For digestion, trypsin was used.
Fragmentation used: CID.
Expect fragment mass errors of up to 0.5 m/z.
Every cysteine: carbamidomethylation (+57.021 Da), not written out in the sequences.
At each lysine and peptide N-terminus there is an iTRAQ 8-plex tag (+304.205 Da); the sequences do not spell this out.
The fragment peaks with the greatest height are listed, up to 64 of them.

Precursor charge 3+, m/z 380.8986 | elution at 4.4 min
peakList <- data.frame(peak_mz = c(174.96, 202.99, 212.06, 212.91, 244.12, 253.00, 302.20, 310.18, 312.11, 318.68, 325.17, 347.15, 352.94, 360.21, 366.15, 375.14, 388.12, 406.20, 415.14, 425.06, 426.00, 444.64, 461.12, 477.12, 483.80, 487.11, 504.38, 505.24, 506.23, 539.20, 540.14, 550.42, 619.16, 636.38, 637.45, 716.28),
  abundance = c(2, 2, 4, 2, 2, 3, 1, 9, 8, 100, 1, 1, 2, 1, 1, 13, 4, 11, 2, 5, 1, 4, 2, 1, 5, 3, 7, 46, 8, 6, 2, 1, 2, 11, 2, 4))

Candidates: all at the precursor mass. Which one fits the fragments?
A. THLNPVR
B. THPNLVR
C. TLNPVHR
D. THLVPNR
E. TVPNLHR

Option E. b and y ions with a match: 3 for A, 3 for B, 4 for C, 3 for D and 11 for E.

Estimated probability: 0.99
What each peak is:
174.96  y(1)
312.11  y(2)
425.06  y(3)
539.20  y(4)
636.38  y(5)
318.68  y(5)^2
406.20  b(1)
505.24  b(2)
716.28  b(4)
415.14  b(5)^2
483.80  b(6)^2
375.14  parent-H2O^3
426.00  y(3)+i
506.23  b(2)+i
540.14  y(4)+i
637.45  y(5)+i